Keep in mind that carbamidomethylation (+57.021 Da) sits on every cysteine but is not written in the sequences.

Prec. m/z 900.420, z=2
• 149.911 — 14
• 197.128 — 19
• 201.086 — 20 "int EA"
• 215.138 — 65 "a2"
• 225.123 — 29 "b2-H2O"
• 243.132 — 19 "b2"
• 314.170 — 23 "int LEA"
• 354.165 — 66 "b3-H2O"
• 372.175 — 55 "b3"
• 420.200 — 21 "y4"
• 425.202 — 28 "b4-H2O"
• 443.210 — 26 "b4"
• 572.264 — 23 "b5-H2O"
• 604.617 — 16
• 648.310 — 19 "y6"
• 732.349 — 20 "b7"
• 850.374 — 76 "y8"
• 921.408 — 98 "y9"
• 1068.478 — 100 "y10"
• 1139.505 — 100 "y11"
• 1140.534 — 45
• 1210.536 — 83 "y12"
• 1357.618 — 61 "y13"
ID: ELEAFAAFASDLDDASK
Confidence: high
Mods: none
Chemical formula: C79H118N18O30
Share of listed intensity explained: 91%
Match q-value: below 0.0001
Protein: ATP synthase subunit alpha (atpA, A0A9R0P570)
Protein positions: 402-418
Protein's organism: Amycolatopsis mediterranei
Neutral mass: 1798.825 Da

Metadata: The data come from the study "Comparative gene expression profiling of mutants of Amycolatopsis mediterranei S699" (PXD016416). Sample from Amycolatopsis mediterranei S699. Sample details: material: cells. enzyme=trypsin. Mass spectrometer used: Q Exactive.